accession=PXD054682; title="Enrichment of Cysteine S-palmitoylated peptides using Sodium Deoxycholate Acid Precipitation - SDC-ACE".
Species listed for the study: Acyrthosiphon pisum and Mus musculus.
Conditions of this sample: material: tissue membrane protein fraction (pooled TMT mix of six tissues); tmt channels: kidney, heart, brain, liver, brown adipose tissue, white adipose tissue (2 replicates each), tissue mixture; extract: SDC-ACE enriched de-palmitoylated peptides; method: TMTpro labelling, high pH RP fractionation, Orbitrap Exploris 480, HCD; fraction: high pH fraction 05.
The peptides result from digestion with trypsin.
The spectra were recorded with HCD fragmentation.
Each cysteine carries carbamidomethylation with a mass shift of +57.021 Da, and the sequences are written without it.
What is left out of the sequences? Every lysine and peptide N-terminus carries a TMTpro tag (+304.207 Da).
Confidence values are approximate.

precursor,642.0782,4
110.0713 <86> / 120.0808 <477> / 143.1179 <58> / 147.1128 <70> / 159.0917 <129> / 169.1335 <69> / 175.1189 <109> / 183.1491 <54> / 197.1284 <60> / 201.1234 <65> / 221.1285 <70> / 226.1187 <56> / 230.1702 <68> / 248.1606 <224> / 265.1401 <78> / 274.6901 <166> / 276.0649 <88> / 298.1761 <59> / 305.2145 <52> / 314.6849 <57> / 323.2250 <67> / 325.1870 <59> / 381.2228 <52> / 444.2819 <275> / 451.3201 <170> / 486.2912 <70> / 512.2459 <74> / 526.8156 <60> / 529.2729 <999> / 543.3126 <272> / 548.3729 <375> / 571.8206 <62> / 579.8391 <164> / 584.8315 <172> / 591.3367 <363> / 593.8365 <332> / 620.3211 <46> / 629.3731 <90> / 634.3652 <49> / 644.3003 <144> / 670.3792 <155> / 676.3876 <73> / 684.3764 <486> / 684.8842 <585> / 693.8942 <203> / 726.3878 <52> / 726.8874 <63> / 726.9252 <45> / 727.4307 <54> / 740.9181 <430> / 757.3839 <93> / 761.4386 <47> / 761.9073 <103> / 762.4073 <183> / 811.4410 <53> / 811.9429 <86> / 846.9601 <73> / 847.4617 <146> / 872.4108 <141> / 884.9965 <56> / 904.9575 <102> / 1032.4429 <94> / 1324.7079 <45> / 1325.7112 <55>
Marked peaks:
110.0713 immonium H
120.0808 immonium F
175.1189 y1
201.1234 internal TV
226.1187 internal PQ
265.1401 y4(2+)
276.0649 internal CD
305.2145 whole tag
325.1870 internal PLN
381.2228 b3(2+)
486.2912 b5(2+)
512.2459 y4-NH3
529.2729 y4
543.3126 b6(2+)
584.8315 b7-H2O(2+)
593.8365 b7(2+)
634.3652 b8-H2O(2+)
644.3003 y5
684.8842 b9-H2O(2+)
693.8942 b9(2+)
757.3839 y6
761.4386 b3
872.4108 y7
904.9575 b12(2+)
1032.4429 y8
Likeliest peptide: RHYPLNTVTFCDLDPQER (prob. 99%)
Modified residues: only the fixed ones
Chemical formula: C106[13C]7H174N30[15N]2O34S
Monoisotopic mass: 2564.2766 Da
Precursor error: +2.7 ppm
Explained intensity: 48%
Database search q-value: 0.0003
Source protein: Tensin-1 (Tns1, E9Q0S6)
Protein's organism: Mus musculus
Neutral mass: 2564.284 Da
Residues the ladder does not order: R1-Y3, P4-L5, V8-T9, P15-E17